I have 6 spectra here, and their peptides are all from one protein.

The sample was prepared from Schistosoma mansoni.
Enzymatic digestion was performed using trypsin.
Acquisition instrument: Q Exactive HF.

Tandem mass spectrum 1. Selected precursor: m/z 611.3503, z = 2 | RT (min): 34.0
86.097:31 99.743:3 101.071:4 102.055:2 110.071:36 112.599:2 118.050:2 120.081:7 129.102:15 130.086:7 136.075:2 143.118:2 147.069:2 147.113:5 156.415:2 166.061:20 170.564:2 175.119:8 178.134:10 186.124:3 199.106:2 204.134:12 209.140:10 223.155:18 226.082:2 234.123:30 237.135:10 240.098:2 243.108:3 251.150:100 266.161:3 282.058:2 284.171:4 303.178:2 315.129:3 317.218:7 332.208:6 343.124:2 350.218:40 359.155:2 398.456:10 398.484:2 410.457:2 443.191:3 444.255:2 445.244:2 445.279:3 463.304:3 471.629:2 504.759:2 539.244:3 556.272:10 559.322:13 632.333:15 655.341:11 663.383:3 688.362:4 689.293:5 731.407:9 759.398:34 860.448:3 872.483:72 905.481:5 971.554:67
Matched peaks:
y1	147.113
y2	204.134
y3	317.218
y4	445.279
y5	559.322
y6	688.362
y7	759.398
y8	872.483
y9	971.554
b2	251.150
b3	350.218
b4	463.304
b6	663.383
b8	905.481
y1-18	129.102
y1-17	130.086
y2-18	186.124
b3-18	332.208
a2	223.155
internal HV-28	209.140
internal HV	237.135
internal NQ	243.108
internal AEN	315.129
internal AENQ	443.191
Imm-L/I	86.097
Imm-Q	101.071
Imm-E	102.055
Imm-H	110.071
First choice: LHVIAENQLGK [99%]

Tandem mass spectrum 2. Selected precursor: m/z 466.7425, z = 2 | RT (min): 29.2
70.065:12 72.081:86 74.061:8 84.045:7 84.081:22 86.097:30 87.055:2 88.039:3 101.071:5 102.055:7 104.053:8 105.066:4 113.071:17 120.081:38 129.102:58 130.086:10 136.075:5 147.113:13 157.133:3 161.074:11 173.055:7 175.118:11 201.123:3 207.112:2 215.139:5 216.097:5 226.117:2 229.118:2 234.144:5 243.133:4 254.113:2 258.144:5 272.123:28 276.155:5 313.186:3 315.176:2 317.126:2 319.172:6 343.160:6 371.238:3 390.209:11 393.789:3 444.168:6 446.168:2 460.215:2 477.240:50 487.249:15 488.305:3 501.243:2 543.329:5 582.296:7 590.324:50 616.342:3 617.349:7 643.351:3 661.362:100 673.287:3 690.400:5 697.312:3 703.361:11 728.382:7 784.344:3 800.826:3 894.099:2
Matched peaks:
y1	175.118
y3	319.172
y4	390.209
y5	477.240
y6	590.324
y7	661.362
b2	173.055
b3	272.123
b4	343.160
y5-17	460.215
y7-18	643.351
b3-18	254.113
a1	88.039
internal LS	201.123
internal SAG	216.097
Imm-V	72.081
Imm-L/I	86.097
First choice: DGVALSAGSR [99%]

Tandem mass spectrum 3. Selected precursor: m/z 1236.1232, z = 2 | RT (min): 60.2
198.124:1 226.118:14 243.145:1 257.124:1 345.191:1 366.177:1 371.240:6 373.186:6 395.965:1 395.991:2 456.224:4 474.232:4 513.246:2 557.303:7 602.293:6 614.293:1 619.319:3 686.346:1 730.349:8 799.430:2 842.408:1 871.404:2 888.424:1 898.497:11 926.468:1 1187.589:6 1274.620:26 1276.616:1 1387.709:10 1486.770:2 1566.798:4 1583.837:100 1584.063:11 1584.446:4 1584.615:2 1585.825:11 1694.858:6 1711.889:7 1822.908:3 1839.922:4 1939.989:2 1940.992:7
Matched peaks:
y3	371.240
y5	557.303
y6	686.346
y7	799.430
y8	898.497
y11	1187.589
y12	1274.620
y13	1387.709
y14	1486.770
y15	1583.837
y16	1711.889
y18	1940.992
b8	888.424
y15-17	1566.798
y16-17	1694.858
y17-17	1822.908
b4-18	366.177
b5-18	513.246
b6-18	614.293
internal PQ-28	198.124
internal PQ	226.118
internal QQ	257.124
internal PQF	373.186
internal PQFT	474.232
internal PQFTQ	602.293
internal PQFTQQ	730.349
First choice: SAPQFTQQPVISSSDVLEGEPVR [99%]

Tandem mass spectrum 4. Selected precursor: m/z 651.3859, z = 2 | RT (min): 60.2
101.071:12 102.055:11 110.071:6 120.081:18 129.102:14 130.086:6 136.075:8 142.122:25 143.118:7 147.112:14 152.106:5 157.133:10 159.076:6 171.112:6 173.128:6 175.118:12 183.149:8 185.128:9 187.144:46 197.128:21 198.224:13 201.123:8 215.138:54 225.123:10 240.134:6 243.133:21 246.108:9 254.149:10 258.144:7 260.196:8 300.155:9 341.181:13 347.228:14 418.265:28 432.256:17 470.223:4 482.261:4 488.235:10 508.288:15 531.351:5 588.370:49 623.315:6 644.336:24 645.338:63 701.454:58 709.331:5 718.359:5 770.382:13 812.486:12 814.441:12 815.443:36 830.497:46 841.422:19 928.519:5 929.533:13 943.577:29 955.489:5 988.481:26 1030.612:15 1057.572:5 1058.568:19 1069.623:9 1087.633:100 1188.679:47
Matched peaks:
y1	147.112
y2	260.196
y3	347.228
y4	418.265
y5	531.351
y6	588.370
y7	701.454
y8	830.497
y9	943.577
y10	1030.612
y11	1087.633
y12	1188.679
b2	215.138
y1-18	129.102
y1-17	130.086
y8-18	812.486
y11-18	1069.623
b2-18	197.128
b3-18	254.149
b4-18	341.181
a2	187.144
internal LG-28	143.118
internal TG	159.076
internal LG	171.112
internal SL-28	173.128
internal SL	201.123
internal LE-18	225.123
internal GSL-18	240.134
internal LE	243.133
internal TGS	246.108
internal GSL	258.144
internal ELG	300.155
Imm-E	102.055
First choice: ITGSLELGIASLK [99%]
Likely co-fragmented peptide: IAQFAFDYAVR, charge 2, m/z 650.84; its peaks: y1 175.118, b2 185.128, y4 508.288, y5 623.315, y6 770.382, y7 841.422, y8 988.481

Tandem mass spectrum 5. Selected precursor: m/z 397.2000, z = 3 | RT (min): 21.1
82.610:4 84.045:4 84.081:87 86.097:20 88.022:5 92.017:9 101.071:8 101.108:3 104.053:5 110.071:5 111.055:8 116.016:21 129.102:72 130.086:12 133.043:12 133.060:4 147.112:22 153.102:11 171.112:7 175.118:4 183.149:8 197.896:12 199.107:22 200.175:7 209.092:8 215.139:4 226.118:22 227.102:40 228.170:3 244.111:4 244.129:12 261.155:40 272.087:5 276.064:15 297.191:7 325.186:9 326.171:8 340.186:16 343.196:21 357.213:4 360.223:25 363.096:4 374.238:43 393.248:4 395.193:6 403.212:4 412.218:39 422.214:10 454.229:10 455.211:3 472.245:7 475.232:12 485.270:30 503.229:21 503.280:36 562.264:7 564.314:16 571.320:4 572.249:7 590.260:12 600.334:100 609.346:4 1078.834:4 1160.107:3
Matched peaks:
y1	147.112
y2	261.155
y3	374.238
y4	503.280
y5	600.334
b2	228.170
b3	343.196
b4	503.229
b5	590.260
y1-18	129.102
y1-17	130.086
y2-17	244.129
y3-17	357.213
y4-18	485.270
b3-18	325.186
b3-17	326.171
b5-18	572.249
a1	101.108
a2	200.175
a4	475.232
a5	562.264
internal PE-28	199.107
internal PE-18	209.092
internal PE	227.102
internal DC[Carbamidomethyl]	276.064
internal PEL	340.186
internal DC[Carbamidomethyl]S	363.096
internal PELN	454.229
Imm-E-18	84.045
Imm-K-17	84.081
Imm-L/I	86.097
Imm-C(cam)	133.043
First choice: KVDC[Carbamidomethyl]SPELNK [99%]

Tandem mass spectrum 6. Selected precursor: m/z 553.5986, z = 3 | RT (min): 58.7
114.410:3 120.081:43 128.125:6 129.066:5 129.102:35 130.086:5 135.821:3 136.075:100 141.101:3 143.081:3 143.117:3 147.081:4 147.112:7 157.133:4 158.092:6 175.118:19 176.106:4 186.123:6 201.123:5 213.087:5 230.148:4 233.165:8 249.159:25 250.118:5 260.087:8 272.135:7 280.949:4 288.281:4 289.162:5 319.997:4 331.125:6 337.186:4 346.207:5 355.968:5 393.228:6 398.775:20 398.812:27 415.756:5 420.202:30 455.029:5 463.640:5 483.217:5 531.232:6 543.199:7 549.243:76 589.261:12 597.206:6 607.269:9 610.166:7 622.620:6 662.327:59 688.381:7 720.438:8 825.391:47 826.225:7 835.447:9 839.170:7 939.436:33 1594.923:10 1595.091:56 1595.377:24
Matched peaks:
y1	175.118
y2	289.162
y3	420.202
y4	549.243
y5	662.327
y6	825.391
y7	939.436
b6	607.269
y1-17	158.092
y2-17	272.135
y4-18	531.232
b6-18	589.261
a2	249.159
internal GA	129.066
internal SDG	260.087
internal SDGA	331.125
Imm-Y	136.075
First choice: IYSDGAINYLEMNR [99%]

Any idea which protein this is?
Putative titin (G4V6G9).

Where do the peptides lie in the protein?
DGVALSAGSR (57-66), SAPQFTQQPVISSSDVLEGEPVR (150-172), ITGSLELGIASLK (339-351), IYSDGAINYLEMNR (619-632), LHVIAENQLGK (642-652), KVDCSPELNK (688-697).

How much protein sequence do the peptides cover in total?
81/760 residues (11%).